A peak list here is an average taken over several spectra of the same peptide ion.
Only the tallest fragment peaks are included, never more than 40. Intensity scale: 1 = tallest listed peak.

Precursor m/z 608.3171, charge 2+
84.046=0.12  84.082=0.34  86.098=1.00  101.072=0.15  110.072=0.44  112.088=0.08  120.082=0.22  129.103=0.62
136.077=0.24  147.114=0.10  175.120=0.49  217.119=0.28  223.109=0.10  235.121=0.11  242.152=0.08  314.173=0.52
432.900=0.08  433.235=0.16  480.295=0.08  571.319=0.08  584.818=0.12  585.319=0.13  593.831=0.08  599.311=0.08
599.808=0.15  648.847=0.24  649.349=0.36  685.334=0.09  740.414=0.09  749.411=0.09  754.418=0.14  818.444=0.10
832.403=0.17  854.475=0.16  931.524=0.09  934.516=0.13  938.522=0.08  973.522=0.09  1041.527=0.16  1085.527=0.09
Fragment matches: 175.120 y1 +R, 685.334 y5, 832.403 y6 +F, 749.411 b6, 1041.527 b8 +YE, 1085.527 y8-NH3, 585.319 b5-NH3, 599.311 prec-H2O++, 599.808 prec-NH3++, 84.046 imm E-H2O, 86.098 imm L/I, 112.088 imm R-NH3, 120.082 imm F, 136.077 imm Y
Peptide matches:
* INRFAFYER	almost certain, 99%
Organism: Escherichia coli | Stretches of unproven order: I1-R3, A5-F6, Y7-E8

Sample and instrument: Sample origin: Escherichia coli. How were the ions fragmented? By HCD.